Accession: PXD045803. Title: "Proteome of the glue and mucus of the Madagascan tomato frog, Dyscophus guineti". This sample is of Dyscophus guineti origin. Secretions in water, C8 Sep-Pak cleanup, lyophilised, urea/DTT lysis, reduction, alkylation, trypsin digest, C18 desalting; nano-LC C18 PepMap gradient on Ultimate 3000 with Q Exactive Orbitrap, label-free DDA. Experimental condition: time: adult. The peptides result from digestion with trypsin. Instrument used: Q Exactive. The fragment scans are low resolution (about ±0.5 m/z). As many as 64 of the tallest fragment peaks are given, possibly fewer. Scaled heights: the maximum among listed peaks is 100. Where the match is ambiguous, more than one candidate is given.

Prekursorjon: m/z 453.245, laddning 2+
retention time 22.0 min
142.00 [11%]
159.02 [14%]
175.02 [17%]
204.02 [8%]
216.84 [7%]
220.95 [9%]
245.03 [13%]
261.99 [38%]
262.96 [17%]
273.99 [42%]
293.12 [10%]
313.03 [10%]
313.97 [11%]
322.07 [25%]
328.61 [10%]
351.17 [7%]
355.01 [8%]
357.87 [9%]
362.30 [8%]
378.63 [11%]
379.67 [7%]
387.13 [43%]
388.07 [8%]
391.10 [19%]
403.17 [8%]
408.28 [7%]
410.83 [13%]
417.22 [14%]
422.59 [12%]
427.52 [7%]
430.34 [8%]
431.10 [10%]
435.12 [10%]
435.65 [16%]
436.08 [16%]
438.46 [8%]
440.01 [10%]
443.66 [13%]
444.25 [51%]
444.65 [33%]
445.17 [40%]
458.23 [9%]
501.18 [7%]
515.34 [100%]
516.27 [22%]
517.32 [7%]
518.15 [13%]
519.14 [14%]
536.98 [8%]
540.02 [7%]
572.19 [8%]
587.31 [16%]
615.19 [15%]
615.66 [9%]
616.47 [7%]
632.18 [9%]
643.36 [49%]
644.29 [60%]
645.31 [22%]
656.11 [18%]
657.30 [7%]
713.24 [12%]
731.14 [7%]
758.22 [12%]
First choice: FN(deam)QGAIVR, possible, 50%; else FNQ(deam)GAIVR, possible, 50%
The site of the modification is ambiguous.
Protein match: Galectin (A0AAU7BBE0); Protein positions: 64-71
Assigned peaks (top candidate): 175.02 is y1, 245.03 is b2-18, 273.99 is y2, 387.13 is y3, 388.07 is y3+i, 391.10 is b3, 431.10 is b4-17, 444.25 is precursor-18(2+), 458.23 is y4, 501.18 is b5-18, 515.34 is y5, 516.27 is y5+i, 519.14 is b5, 615.19 is b6-17, 632.18 is b6, 643.36 is y6, 713.24 is b7-18, 731.14 is b7, 758.22 is y7